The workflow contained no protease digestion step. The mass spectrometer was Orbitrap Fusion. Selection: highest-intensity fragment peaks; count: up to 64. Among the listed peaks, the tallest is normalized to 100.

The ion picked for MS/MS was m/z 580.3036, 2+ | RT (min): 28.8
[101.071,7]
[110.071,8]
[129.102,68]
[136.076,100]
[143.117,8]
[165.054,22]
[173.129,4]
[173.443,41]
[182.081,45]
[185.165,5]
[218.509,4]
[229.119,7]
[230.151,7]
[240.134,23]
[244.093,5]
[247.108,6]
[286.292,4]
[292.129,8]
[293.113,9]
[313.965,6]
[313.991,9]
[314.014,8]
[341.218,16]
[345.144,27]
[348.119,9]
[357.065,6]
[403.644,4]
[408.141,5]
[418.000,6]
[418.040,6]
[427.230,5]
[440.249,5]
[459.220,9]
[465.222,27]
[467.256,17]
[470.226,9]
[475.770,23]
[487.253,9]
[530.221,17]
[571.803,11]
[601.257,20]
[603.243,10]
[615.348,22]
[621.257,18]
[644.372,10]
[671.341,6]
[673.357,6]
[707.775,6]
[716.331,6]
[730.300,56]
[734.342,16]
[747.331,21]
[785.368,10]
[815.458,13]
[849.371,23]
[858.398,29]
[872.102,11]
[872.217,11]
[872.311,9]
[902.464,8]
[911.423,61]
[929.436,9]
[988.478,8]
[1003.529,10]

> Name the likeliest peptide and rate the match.
KETQKSIYY (0.99)

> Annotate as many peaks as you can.
101.071: immonium Q, 136.076: immonium Y, 182.081: y1, 230.151: a2, 240.134: b2-H2O, 345.144: y2, 470.226: b4-NH3, 487.253: b4, 615.348: b5, 673.357: y5, 815.458: b7, 902.464: y7